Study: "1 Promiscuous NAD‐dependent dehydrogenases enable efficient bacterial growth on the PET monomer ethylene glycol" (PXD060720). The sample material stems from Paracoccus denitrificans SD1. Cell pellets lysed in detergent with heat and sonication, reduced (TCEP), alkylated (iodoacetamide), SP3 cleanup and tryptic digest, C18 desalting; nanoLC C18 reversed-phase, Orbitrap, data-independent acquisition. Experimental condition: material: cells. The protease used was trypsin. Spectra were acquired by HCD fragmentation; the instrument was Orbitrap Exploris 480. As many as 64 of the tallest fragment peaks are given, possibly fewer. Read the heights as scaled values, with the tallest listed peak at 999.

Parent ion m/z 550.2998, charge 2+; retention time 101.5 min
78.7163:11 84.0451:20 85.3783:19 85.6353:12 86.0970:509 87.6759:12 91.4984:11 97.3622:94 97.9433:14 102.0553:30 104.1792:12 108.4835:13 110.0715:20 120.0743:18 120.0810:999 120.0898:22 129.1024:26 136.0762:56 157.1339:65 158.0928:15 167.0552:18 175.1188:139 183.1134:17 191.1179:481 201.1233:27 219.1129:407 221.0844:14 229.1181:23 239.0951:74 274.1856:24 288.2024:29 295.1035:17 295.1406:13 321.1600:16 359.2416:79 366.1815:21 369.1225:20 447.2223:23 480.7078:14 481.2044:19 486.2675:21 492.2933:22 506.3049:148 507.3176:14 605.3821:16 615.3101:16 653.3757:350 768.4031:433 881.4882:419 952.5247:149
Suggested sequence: FALDFFALR
P(correct): 99%
Other candidates: none found
Molecular formula: C55H78N12O12 | Calculated mass: 1098.5862 Da | Precursor mass error: -1.1 ppm | Bond coverage: 8 of 8 | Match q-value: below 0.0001 | Organism: Paracoccus denitrificans | Neutral mass: 1098.585 Da | Order not fixed by the main ion series: none
Marked peaks: 86.0970 [L/I immonium]; 120.0810 [F immonium]; 158.0928 [y1-NH3]; 175.1188 [y1]; 191.1179 [a2]; 201.1233 [internal LD-CO]; 219.1129 [b2]; 229.1181 [internal LD]; 288.2024 [y2]; 359.2416 [y3]; 366.1815 [internal FFA]; 447.2223 [b4]; 481.2044 [internal DFFA]; 506.3049 [y4]; 653.3757 [y5]; 768.4031 [y6]; 881.4882 [y7]; 952.5247 [y8]